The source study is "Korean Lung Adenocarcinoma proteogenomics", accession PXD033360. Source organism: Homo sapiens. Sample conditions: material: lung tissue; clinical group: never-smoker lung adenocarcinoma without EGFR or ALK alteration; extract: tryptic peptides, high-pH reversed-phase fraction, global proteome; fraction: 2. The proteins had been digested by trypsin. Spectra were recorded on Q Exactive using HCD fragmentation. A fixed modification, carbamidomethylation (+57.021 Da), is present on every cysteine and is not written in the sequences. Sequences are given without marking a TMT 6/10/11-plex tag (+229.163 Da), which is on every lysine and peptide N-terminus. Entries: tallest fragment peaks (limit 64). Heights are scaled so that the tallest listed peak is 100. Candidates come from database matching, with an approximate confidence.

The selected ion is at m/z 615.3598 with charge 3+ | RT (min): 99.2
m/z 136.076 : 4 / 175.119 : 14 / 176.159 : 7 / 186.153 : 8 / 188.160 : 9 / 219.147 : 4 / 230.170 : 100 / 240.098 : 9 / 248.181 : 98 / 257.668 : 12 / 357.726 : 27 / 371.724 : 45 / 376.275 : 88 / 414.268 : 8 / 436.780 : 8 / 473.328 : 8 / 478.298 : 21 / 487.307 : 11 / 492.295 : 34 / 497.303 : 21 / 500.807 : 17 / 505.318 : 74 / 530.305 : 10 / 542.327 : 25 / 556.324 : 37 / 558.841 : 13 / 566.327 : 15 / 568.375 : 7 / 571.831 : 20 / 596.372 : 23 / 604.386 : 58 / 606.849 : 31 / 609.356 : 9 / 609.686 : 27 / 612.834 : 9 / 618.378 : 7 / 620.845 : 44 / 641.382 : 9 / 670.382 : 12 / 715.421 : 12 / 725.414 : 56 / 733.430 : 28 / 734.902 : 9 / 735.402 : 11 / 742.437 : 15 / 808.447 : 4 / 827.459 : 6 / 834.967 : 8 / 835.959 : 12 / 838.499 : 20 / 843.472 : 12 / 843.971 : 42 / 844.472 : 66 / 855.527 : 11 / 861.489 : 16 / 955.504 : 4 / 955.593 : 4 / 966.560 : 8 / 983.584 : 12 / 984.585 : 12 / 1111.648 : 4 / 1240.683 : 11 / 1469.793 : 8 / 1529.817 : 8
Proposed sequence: QRVELQQEVEK
Estimated confidence: 98%
Not ruled out: none
Modifications: only the fixed ones
Elemental formula: C74[13C]8H140N20[15N]2O25
Theoretical neutral mass: 1843.0569 Da
Mass error: +0.4 ppm
Intensity explained: 60%
Protein's organism: Homo sapiens
Measured neutral mass: 1843.058 Da
Residues whose order the peaks leave open: Q1-R2, V3-E4
Marked peaks:
mz,ion
230.170,whole tag
257.668,b2^2+
371.724,b4^2+
376.275,y1
487.307,y2-H2O
492.295,b6^2+
497.303,b2-NH3
505.318,y2
556.324,b7^2+
596.372,b3-NH3
604.386,y3
609.356,p-H2O^3+
609.686,p-NH3^3+
620.845,b8^2+
670.382,b9^2+
715.421,y4-H2O
725.414,b4-NH3
733.430,y4
734.902,b10^2+
735.402,b10^2+ 13C
742.437,b4
838.499,b5-NH3
843.472,y5-H2O
855.527,b5
861.489,y5
955.593,a6
966.560,b6-NH3
983.584,b6
984.585,b6 13C
1111.648,b7
1240.683,b8